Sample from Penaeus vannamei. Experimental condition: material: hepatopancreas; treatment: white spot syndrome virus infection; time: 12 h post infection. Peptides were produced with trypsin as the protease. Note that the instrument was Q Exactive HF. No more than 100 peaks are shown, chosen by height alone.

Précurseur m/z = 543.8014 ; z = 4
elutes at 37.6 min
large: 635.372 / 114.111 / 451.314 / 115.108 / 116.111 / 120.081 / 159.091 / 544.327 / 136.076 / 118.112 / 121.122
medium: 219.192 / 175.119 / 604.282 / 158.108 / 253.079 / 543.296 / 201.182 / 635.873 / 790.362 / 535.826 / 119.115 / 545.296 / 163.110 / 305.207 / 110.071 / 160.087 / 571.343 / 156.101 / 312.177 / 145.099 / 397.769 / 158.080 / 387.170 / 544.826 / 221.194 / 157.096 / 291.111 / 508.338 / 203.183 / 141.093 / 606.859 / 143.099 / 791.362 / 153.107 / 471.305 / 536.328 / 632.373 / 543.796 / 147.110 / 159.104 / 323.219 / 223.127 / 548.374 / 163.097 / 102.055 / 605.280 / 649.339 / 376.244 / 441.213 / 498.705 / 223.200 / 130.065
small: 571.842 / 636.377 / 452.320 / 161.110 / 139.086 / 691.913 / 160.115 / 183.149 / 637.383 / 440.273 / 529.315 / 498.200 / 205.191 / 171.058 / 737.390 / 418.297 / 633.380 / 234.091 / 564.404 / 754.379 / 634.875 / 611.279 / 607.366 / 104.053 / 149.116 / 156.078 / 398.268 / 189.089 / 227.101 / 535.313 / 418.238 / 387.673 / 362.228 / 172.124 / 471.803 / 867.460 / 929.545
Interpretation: (+304.21)-GK(+304.21)FEAAGIWYEHR (99%)
Modifications: an iTRAQ 8-plex tag on the N-terminus and an iTRAQ 8-plex tag on K2
Molecular formula: C87[13C]14H150N26[15N]2O25
Monoisotopic mass: 2171.1737 Da
Precursor error: +1.3 ppm
Matched intensity: 47%
Backbone bonds with an ion: 12 of 12
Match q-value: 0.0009
Protein: isocitrate dehydrogenase (NADP(+)) (C7M84_010014, A0A3R7M382)
Protein positions: 146-158
Taxon: Penaeus vannamei
Precursor neutral mass: 2171.176 Da
Fragment matches: E immonium = 102.06; H immonium = 110.07; reporter ion = 114.11; reporter ion = 115.11; reporter ion = 116.11; reporter ion = 118.11; reporter ion = 119.12; reporter ion = 121.12; Y immonium = 136.08; W immonium = 159.09; y1 = 175.12; y2 = 312.18; b1 = 362.23; y5-NH3²⁺ = 387.17; y5-NH3²⁺+i = 387.67; b2²⁺ = 397.77; b2²⁺+i = 398.27; y3 = 441.21; b3²⁺ = 471.31; b3²⁺+i = 471.80; b4²⁺ = 535.83; b4²⁺+i = 536.33; precursor⁴⁺ = 543.80; b5²⁺ = 571.34; b5²⁺+i = 571.84; y4 = 604.28; y4+i = 605.28; b6²⁺ = 606.86; b6²⁺+i = 607.37; b7²⁺ = 635.37; b7²⁺+i = 635.87; b7²⁺+2i = 636.38; b8²⁺ = 691.91; y5 = 790.36; y5+i = 791.36